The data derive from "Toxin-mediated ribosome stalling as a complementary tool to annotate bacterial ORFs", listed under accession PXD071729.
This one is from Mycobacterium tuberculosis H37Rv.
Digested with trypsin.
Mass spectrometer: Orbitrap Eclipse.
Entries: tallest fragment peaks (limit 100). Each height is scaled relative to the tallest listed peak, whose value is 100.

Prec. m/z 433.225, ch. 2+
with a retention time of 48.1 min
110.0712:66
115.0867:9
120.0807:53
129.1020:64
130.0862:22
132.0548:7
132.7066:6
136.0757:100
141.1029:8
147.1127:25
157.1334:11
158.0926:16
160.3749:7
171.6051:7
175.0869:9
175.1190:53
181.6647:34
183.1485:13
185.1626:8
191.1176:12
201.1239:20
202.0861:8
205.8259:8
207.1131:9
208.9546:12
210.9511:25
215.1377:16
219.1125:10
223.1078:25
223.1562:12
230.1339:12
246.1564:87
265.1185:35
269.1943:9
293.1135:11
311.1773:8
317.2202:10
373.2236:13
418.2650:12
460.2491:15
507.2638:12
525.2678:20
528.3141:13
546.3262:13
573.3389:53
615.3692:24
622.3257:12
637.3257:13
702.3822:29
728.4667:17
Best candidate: YELVDAR (0.98)
Mods: none | Calculated mass: 864.4341 Da | Intensity explained: 36% | Cleavages seen: 5 of 6 | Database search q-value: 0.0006 | Species: Mycobacterium tuberculosis | Measured neutral mass: 864.435 Da
Explained peaks: {"136.08": "imm. Y", "246.16": "y2", "175.12": "y1", "573.34": "y5", "265.12": "a2", "702.38": "y6", "158.09": "y1-NH3", "460.25": "y4", "293.11": "b2"}